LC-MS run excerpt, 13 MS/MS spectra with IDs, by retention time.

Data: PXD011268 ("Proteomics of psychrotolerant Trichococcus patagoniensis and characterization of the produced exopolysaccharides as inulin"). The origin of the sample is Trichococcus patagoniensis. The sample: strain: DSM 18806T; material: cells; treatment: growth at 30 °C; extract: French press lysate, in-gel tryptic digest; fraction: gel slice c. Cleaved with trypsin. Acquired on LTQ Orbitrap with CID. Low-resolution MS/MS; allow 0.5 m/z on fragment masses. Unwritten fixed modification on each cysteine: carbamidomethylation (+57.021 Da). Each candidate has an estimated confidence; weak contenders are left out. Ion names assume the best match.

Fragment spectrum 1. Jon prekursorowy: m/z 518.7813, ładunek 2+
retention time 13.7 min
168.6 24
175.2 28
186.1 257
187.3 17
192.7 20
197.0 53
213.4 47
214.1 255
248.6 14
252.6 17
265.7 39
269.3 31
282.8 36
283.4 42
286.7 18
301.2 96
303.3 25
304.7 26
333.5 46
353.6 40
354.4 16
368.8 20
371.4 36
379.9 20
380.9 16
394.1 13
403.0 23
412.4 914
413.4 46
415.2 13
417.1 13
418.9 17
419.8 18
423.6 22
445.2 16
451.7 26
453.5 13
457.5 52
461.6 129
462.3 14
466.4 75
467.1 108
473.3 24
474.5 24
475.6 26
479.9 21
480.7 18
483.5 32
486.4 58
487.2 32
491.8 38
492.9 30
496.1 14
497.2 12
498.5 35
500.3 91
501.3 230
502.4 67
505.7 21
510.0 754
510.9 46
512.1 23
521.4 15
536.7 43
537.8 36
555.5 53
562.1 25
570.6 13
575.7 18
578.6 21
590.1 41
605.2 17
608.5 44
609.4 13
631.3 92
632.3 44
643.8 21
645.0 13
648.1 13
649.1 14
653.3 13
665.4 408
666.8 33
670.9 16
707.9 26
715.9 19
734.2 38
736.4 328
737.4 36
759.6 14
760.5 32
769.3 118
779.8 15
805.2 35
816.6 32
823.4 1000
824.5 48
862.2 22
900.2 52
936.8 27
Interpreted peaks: [(175.2, "y1+"), (303.3, "y2+"), (665.4, "y6+"), (736.4, "y7+"), (823.4, "y8+"), (412.4, "y8++"), (214.1, "b2+"), (301.2, "b3+"), (186.1, "a2+"), (510.0, "prec-H2O++"), (737.4, "y7+ iso1"), (824.5, "y8+ iso1")]
Peptide call: NVSAGSFAKR
Confidence: high, 99%
Formula: C44H73N15O14 | Calculated mass: 1035.5461 Da | Precursor neutral mass: 1035.548 Da | Residues the ladder does not order: N1-V2, G5-A8

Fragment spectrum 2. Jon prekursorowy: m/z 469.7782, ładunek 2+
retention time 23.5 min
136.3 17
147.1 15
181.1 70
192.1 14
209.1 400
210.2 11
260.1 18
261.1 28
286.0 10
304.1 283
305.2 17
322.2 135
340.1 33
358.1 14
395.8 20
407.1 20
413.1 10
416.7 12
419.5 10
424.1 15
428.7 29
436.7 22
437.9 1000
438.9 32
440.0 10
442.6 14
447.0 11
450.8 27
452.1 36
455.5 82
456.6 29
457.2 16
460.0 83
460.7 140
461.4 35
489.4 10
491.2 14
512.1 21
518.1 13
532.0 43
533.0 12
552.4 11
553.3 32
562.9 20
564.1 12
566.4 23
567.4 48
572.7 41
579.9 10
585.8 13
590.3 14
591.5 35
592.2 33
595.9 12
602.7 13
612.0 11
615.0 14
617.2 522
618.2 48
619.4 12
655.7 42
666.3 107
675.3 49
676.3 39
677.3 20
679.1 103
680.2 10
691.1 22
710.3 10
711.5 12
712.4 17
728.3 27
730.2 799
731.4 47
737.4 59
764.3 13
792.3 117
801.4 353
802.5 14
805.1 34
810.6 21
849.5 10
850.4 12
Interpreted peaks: [(407.1, "y3+"), (617.2, "y5+"), (730.2, "y6+"), (801.4, "y7+"), (209.1, "b2+"), (322.2, "b3+"), (532.0, "b5+"), (679.1, "b6+"), (792.3, "b7+"), (304.1, "b3-H2O+"), (181.1, "a2+"), (460.7, "prec-H2O++"), (533.0, "b5+ iso1"), (618.2, "y5+ iso1"), (680.2, "b6+ iso1"), (731.4, "y6+ iso1"), (802.5, "y7+ iso1")]
Peptide call: HALPLM[Oxidation]LK
Confidence: high, 99%
Formula: C43H75N11O10S | Calculated mass: 937.5419 Da | Precursor neutral mass: 937.542 Da | Residues the ladder does not order: P4-L5

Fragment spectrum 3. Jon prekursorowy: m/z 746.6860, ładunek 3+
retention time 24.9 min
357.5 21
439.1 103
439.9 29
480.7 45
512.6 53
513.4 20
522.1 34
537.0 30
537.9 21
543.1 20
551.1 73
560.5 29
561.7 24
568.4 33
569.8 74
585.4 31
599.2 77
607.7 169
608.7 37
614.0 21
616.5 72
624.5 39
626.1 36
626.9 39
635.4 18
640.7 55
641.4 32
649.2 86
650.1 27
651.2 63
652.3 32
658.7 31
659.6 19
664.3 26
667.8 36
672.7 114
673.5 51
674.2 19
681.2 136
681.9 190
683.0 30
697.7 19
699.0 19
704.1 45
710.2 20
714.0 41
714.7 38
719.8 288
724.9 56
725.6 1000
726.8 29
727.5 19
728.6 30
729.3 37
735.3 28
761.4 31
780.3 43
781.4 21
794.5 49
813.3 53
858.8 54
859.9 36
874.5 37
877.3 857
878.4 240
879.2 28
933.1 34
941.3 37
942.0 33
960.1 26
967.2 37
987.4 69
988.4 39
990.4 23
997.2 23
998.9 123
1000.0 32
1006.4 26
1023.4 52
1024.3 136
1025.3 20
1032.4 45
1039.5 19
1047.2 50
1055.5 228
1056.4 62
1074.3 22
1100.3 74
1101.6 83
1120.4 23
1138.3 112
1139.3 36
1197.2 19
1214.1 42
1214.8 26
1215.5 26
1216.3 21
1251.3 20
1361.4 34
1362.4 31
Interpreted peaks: [(522.1, "y4+"), (651.2, "y5+"), (780.3, "y6+"), (877.3, "y7+"), (439.1, "y7++"), (1024.3, "y8+"), (1138.3, "y9+"), (626.1, "y10++"), (998.9, "y16++"), (1055.5, "y17++"), (987.4, "b8+"), (607.7, "b10++"), (681.2, "b11++"), (858.8, "b14++"), (1032.4, "b17++"), (672.7, "b11-H2O++ or b11-NH3++"), (652.3, "y5+ iso1"), (781.4, "y6+ iso1"), (878.4, "y7+ iso1"), (988.4, "b8+ iso1"), (1025.3, "y8+ iso1"), (1139.3, "y9+ iso1")]
Peptide call: KLDEKMEILNM[Oxidation]PEEM[Oxidation]AER
Confidence: high, 99%
Formula: C92H156N24O34S3 | Calculated mass: 2237.0378 Da | Precursor neutral mass: 2237.036 Da | Residues the ladder does not order: D3-I8, M15-E17

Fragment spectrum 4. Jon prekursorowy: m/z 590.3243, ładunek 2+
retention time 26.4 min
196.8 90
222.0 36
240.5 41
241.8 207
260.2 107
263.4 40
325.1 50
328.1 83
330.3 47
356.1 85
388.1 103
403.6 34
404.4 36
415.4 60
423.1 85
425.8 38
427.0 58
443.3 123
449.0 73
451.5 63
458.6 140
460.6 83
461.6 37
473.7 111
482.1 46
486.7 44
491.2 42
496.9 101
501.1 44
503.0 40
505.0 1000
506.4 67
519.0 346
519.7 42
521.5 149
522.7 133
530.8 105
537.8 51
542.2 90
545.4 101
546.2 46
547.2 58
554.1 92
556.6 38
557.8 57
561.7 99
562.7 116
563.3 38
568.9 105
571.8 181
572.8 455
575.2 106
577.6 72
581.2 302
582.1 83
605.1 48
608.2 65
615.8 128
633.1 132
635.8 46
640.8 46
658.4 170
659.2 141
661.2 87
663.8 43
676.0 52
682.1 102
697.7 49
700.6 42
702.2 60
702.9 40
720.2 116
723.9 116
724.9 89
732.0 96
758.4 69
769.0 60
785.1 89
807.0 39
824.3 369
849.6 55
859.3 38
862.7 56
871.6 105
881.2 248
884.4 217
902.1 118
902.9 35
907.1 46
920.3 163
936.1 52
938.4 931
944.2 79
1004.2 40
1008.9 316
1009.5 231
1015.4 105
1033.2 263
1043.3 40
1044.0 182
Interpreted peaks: [(547.2, "y5+"), (661.2, "y6+"), (824.3, "y7+"), (881.2, "y8+"), (938.4, "y9+"), (1009.5, "y10+"), (505.0, "y10++"), (561.7, "y11++"), (241.8, "b3+"), (356.1, "b5+"), (519.0, "b6+"), (633.1, "b7+"), (720.2, "b8+"), (920.3, "b10+"), (1033.2, "b11+"), (501.1, "b6-H2O+"), (702.2, "b8-H2O+"), (902.1, "b10-H2O+"), (1015.4, "b11-H2O+"), (328.1, "a5+"), (581.2, "prec-H2O++")]
Peptide call: GLAGGYNSSILK
Confidence: high, 99%
Formula: C52H86N14O17 | Calculated mass: 1178.6295 Da | Precursor neutral mass: 1178.634 Da | Residues the ladder does not order: S9-I10

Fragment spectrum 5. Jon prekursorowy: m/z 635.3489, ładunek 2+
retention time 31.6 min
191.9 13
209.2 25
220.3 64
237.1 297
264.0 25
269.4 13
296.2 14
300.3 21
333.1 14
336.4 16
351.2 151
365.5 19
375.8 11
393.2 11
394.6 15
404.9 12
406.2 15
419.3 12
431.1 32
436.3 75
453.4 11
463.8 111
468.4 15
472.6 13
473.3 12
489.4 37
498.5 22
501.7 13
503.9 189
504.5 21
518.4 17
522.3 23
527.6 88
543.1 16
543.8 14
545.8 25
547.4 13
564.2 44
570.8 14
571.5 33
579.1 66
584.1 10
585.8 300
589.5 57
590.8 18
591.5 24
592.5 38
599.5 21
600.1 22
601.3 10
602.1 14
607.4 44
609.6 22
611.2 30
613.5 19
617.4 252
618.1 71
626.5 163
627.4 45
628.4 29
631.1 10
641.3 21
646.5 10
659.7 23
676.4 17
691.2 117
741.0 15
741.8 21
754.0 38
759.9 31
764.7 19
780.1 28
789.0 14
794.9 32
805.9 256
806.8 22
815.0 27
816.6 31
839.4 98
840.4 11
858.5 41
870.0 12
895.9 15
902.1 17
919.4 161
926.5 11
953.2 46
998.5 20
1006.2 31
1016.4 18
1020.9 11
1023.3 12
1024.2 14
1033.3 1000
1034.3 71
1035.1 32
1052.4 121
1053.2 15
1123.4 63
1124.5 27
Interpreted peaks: [(431.1, "y4+"), (691.2, "y6+"), (919.4, "y8+"), (1033.3, "y9+"), (585.8, "y10++"), (237.1, "b2+"), (351.2, "b3+"), (463.8, "b4+"), (579.1, "b5+"), (839.4, "b7+"), (953.2, "b8+"), (1052.4, "b9+"), (1123.4, "b10+"), (840.4, "b7+ iso1"), (1053.2, "b9+ iso1"), (1124.5, "b10+ iso1")]
Peptide call: VHNIDFLNVAK
Confidence: high, 99%
Formula: C58H92N16O16 | Calculated mass: 1268.6877 Da | Precursor neutral mass: 1268.683 Da | Residues the ladder does not order: F6-L7

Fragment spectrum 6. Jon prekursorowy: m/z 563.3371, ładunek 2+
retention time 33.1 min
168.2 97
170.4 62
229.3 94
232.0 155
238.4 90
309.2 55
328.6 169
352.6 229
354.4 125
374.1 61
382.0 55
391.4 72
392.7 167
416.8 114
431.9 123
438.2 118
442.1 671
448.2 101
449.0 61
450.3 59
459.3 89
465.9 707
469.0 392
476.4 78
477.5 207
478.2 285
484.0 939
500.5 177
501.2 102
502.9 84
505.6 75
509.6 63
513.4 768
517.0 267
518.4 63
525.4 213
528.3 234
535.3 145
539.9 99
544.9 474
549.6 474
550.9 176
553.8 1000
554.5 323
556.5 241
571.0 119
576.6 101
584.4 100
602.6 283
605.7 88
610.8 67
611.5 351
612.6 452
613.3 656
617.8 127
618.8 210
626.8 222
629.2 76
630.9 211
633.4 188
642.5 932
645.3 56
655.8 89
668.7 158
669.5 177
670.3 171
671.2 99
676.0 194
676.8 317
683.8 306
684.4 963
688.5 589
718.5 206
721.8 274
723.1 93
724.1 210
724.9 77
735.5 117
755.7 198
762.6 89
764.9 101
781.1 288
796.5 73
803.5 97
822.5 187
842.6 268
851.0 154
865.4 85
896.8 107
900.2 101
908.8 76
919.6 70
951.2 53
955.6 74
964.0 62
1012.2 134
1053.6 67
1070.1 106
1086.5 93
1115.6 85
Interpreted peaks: [(232.0, "y2+"), (442.1, "y4+"), (513.4, "y5+"), (642.5, "y6+"), (842.6, "y8+"), (955.6, "y9+"), (613.3, "b6+"), (684.4, "b7+"), (554.5, "prec-H2O++")]
Peptide call: AVLSLEAPIGR
Confidence: high, 99%
Formula: C50H88N14O15 | Calculated mass: 1124.6554 Da | Precursor neutral mass: 1124.660 Da | Residues the ladder does not order: A1-V2, S4-L5, P8-I9, G10-R11

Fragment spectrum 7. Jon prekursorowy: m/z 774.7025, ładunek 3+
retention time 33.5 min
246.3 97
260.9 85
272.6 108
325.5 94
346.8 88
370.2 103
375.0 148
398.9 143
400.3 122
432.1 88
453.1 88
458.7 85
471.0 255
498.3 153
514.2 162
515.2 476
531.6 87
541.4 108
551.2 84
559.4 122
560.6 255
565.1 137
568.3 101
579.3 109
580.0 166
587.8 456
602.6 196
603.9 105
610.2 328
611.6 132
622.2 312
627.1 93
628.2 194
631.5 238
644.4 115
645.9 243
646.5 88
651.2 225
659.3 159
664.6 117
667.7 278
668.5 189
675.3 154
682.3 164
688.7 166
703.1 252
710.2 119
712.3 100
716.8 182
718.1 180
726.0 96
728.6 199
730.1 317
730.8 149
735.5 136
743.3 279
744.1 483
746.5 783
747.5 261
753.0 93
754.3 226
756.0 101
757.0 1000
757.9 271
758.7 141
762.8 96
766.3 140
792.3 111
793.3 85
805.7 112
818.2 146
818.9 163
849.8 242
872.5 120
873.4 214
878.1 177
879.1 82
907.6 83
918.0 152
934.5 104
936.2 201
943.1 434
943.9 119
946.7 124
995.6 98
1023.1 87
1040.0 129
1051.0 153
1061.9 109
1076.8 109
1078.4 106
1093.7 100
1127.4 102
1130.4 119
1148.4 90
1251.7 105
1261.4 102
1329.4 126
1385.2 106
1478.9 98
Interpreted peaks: [(568.3, "y4+"), (818.2, "y6+"), (1148.4, "y10+"), (1076.8, "y20++"), (432.1, "b4+"), (587.8, "b12++"), (631.5, "b13++"), (753.0, "b16++"), (878.1, "b18++"), (943.1, "b19++"), (622.2, "b13-H2O++"), (744.1, "b16-H2O++")]
Peptide call: VAFNKNGGSLGESGSVSYMFDR
Confidence: fairly high, 90%
Formula: C100H152N28O34S | Calculated mass: 2321.0746 Da | Precursor neutral mass: 2321.086 Da | Residues the ladder does not order: V1-A2, F3-N4, K5-E12, G14-V16, S17-Y18, F20-R22

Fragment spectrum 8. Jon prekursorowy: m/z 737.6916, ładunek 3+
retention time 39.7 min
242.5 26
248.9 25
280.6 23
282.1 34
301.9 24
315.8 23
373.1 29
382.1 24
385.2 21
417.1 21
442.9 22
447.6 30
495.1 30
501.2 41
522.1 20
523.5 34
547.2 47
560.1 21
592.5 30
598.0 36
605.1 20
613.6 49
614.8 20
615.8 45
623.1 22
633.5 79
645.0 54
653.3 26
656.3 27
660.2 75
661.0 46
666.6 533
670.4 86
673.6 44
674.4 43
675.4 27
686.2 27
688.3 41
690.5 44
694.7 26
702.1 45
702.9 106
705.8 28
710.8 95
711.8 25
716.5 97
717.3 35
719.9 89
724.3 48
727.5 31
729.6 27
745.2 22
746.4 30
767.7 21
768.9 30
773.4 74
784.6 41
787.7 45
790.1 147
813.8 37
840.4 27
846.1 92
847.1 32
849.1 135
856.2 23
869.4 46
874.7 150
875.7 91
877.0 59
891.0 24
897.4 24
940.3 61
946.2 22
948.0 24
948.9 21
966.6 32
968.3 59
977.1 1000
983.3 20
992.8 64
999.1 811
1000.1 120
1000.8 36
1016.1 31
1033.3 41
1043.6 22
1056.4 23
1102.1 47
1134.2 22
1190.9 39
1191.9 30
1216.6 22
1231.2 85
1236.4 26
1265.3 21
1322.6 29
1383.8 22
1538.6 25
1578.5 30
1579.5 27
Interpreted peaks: [(560.1, "y5+"), (877.0, "y8+"), (1265.3, "y11+"), (1578.5, "y14+"), (790.1, "y14++"), (846.1, "y15++"), (874.7, "y16++"), (999.1, "y18++"), (666.6, "y18+++"), (315.8, "b3+"), (719.9, "b7+"), (946.2, "b9+"), (983.3, "b18++"), (716.5, "b13-H2O++ or b13-NH3++"), (1579.5, "y14+ iso1")]
Peptide call: TITM[Oxidation]GISLLDCIDSDGEKAR
Confidence: high, 99%
Formula: C90H155N25O35S2 | Calculated mass: 2210.0559 Da | Precursor neutral mass: 2210.053 Da | Residues the ladder does not order: T1-I2, D10-I12, D13-D15, G16-K18, A19-R20

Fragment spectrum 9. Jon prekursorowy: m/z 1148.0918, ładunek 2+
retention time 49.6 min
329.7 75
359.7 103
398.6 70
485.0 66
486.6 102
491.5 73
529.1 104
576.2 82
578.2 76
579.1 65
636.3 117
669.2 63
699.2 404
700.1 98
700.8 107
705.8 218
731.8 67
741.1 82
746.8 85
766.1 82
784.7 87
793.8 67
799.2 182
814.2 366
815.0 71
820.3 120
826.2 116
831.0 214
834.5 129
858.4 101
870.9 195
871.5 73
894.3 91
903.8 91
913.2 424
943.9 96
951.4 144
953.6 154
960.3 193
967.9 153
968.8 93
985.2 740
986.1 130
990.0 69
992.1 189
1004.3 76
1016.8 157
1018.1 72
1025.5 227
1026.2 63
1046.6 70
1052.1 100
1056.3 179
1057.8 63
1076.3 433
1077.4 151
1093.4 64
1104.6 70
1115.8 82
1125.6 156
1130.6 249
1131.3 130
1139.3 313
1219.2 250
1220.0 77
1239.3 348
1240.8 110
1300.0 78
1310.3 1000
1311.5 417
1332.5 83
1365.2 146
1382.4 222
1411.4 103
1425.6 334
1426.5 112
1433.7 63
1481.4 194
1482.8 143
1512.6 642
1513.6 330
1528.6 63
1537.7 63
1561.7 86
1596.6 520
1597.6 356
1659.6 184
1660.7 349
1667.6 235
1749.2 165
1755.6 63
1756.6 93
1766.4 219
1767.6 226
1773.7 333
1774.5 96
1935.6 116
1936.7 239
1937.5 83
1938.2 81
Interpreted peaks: [(529.1, "y5+"), (699.2, "y7+"), (814.2, "y8+"), (913.2, "y9+"), (1076.3, "y10+"), (1239.3, "y11+"), (1310.3, "y12+"), (1425.6, "y13+"), (1512.6, "y14+"), (1659.6, "y15+"), (1773.7, "y16+"), (636.3, "b5+"), (985.2, "b8+"), (1056.3, "b9+"), (1219.2, "b10+"), (1382.4, "b11+"), (1481.4, "b12+"), (741.1, "b12++"), (1596.6, "b13+"), (1667.6, "b14+"), (1766.4, "b15+"), (1025.5, "b18++"), (1755.6, "y16-H2O+"), (1756.6, "y16-NH3+"), (766.1, "b6-NH3+"), (1365.2, "b11-NH3+"), (1936.7, "y17+ or b17+"), (1139.3, "prec-H2O++"), (700.1, "y7+ iso1"), (815.0, "y8+ iso1"), (986.1, "b8+ iso1"), (1077.4, "y10+ iso1"), (1311.5, "y12+ iso1"), (1426.5, "y13+ iso1"), (1513.6, "y14+ iso1"), (1597.6, "b13+ iso1"), (1767.6, "b15+ iso1"), (1774.5, "y16+ iso1")]
Peptide call: KETYNFSDAYYVDAVGLLVK
Confidence: high, 99%
Formula: C107H159N23O33 | Calculated mass: 2294.1471 Da | Precursor neutral mass: 2294.169 Da | Residues the ladder does not order: K1-Y4, G16-L18, V19-K20

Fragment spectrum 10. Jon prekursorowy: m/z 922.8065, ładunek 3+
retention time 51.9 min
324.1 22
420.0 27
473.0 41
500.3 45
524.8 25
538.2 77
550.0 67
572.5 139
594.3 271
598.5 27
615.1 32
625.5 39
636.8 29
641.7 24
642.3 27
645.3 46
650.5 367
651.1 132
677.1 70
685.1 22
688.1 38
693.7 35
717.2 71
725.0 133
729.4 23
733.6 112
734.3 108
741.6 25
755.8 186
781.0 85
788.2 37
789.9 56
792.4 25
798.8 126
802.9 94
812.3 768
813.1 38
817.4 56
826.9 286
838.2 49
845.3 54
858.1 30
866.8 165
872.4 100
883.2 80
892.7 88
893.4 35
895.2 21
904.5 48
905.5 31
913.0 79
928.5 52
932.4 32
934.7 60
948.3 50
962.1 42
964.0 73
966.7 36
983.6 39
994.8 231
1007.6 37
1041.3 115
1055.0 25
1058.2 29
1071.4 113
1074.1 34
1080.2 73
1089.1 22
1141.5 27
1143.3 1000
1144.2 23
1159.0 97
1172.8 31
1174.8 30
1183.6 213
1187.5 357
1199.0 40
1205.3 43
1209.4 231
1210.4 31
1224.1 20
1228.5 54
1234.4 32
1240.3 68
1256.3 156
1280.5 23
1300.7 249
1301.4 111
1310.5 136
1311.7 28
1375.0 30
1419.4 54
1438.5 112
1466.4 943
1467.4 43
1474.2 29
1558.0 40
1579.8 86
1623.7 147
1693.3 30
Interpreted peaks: [(788.2, "y6+"), (1143.3, "y9+"), (572.5, "y9++"), (1256.3, "y10+"), (1466.4, "y12+"), (733.6, "y12++"), (1579.8, "y13+"), (1240.3, "y21++"), (1187.5, "b11+"), (594.3, "b11++"), (1300.7, "b12+"), (650.5, "b12++"), (755.8, "b14++"), (1623.7, "b15+"), (812.3, "b15++"), (1071.4, "b19++"), (615.1, "b6-NH3+"), (1301.4, "b23-H2O++"), (725.0, "y12-H2O++ or y12-NH3++"), (994.8, "y17-NH3++ or y17-H2O++"), (1144.2, "y9+ iso1"), (1467.4, "y12+ iso1")]
Peptide call: EASSKEESLLLLPILPEEYEADYK
Confidence: fairly high, 90%
Formula: C125H196N26O44 | Calculated mass: 2765.3899 Da | Precursor neutral mass: 2765.398 Da | Residues the ladder does not order: E1-S3, S4-L11, P13-I14, P16-E18, E20-K24

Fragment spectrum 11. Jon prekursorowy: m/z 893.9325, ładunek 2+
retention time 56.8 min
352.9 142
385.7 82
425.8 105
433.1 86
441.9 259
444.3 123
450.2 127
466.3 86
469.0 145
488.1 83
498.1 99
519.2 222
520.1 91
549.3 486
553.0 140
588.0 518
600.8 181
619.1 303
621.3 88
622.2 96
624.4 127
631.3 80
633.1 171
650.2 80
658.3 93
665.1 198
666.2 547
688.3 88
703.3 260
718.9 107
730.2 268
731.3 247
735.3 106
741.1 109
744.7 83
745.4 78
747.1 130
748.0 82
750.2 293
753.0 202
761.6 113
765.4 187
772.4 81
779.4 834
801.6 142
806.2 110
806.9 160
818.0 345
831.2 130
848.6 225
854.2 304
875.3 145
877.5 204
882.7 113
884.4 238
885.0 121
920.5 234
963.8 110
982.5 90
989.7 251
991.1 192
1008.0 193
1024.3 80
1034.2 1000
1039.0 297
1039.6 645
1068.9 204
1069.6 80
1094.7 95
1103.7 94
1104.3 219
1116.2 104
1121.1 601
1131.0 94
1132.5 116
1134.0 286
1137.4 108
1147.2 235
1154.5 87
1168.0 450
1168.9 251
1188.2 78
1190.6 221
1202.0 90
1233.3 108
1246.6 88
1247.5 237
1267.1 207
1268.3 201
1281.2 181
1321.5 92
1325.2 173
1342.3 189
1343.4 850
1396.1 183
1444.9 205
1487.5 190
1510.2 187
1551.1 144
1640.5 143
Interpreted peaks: [(519.2, "y5+"), (666.2, "y6+"), (779.4, "y7+"), (1039.6, "y9+"), (619.1, "b5+"), (488.1, "b4-H2O+"), (730.2, "b6-H2O+"), (885.0, "prec-H2O++"), (520.1, "y5+ iso1")]
Peptide call: EFNDLEFLLFGDEAK
Confidence: high, 99%
Formula: C83H119N17O27 | Calculated mass: 1785.8461 Da | Precursor neutral mass: 1785.850 Da | Residues the ladder does not order: E1-L5, F7-L8, G11-K15

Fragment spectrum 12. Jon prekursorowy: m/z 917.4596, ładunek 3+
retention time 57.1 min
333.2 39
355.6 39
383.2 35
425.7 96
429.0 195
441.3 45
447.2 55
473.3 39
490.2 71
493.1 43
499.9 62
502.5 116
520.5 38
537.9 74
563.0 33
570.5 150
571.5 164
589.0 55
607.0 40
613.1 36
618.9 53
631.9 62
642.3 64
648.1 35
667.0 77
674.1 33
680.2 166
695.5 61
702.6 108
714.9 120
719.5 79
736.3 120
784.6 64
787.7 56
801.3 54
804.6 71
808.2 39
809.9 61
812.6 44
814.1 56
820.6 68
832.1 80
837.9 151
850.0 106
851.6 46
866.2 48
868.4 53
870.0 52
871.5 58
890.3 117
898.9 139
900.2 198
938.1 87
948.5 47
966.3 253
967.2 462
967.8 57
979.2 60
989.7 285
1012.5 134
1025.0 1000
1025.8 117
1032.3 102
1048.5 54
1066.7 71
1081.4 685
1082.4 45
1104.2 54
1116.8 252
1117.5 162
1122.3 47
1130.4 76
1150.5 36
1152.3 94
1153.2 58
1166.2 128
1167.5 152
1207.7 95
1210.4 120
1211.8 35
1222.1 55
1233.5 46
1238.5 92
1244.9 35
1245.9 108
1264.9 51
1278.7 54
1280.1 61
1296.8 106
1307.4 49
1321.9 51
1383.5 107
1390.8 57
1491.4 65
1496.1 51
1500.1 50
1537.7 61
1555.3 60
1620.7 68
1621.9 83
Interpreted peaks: [(820.6, "y7+"), (1620.7, "y15+"), (967.2, "y18++"), (1025.0, "y19++"), (1081.4, "y20++"), (1117.5, "y21++"), (1210.4, "y23++"), (447.2, "b4+"), (1130.4, "b11+"), (966.3, "b19++"), (429.0, "b4-H2O+"), (1245.9, "y24++ or b24++"), (1621.9, "y15+ iso1")]
Peptide call: EMADAALDALEEAGLTITDFNKGNIK
Confidence: fairly high, 90%
Formula: C118H192N30O43S | Calculated mass: 2749.3480 Da | Precursor neutral mass: 2749.357 Da | Residues the ladder does not order: E1-A3, A9-E11, E12-D19, F20-K26

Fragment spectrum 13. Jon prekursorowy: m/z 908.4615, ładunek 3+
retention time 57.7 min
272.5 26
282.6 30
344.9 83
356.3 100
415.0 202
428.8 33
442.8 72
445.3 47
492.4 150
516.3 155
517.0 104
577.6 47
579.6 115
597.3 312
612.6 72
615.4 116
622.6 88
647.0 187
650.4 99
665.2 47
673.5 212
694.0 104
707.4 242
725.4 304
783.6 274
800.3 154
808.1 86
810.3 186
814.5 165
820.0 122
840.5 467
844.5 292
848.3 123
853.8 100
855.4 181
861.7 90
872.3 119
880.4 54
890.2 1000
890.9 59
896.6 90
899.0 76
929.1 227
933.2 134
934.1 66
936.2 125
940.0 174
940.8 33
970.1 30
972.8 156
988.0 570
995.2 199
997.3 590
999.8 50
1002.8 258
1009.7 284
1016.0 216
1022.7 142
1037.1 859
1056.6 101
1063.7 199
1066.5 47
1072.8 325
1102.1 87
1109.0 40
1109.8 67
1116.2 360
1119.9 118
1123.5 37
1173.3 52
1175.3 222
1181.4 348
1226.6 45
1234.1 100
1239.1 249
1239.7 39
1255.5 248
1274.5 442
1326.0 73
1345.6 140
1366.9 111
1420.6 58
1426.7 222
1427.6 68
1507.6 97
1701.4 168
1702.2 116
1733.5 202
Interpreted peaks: [(492.4, "y4+"), (650.4, "y6+"), (880.4, "y8+"), (1009.7, "y9+"), (999.8, "y18++"), (1056.6, "y19++"), (612.6, "b6+"), (725.4, "b7+"), (840.5, "b8+"), (1123.5, "b11+"), (988.0, "b18++"), (1037.1, "b19++"), (1072.8, "b20++"), (1116.2, "b21++"), (1239.7, "b23++"), (1420.6, "y13-NH3+"), (707.4, "b7-H2O+"), (1181.4, "b22-H2O++")]
Peptide call: LSGIQIIDPADYAELDEMVASFVAR
Confidence: fairly high, 90%
Formula: C121H191N29O40S | Calculated mass: 2722.3524 Da | Precursor neutral mass: 2722.363 Da | Residues the ladder does not order: L1-I6, P9-D11, Y12-D16, F22-V23, A24-R25